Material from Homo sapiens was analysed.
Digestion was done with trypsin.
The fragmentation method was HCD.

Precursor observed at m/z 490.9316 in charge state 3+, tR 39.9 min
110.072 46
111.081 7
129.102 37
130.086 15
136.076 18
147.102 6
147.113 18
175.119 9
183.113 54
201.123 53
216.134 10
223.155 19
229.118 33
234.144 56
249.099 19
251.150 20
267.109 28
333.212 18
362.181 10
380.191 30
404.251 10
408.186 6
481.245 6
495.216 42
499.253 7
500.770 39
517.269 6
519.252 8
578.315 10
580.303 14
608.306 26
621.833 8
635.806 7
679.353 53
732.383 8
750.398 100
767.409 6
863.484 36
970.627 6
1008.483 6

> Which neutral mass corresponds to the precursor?
1469.773 Da [(m/z − 1.00728) × 3].

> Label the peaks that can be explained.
{"110.072": "imm H", "129.102": "y1-H2O", "130.086": "y1-NH3", "147.113": "y1", "201.123": "a2", "216.134": "y2-H2O", "223.155": "int. HI-CO", "229.118": "b2", "234.144": "y2", "249.099": "int. EH-H2O", "251.150": "int. HI", "267.109": "int. EH", "333.212": "y3", "362.181": "int. LEH-H2O", "380.191": "int. LEH", "404.251": "y4", "495.216": "int. N(deam)LEH", "500.770": "y10(2+)", "578.315": "y6", "608.306": "b5", "621.833": "y12(2+)", "679.353": "y7", "732.383": "y8-H2O", "750.398": "y8", "863.484": "y9"}

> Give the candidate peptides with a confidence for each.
{"LN(deam)LEHIATSSAVSK": "99%"}

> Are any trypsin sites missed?
No missed sites.

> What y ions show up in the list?
y1, y2, y3, y4, y6, y7, y8, y9, y10 and y12.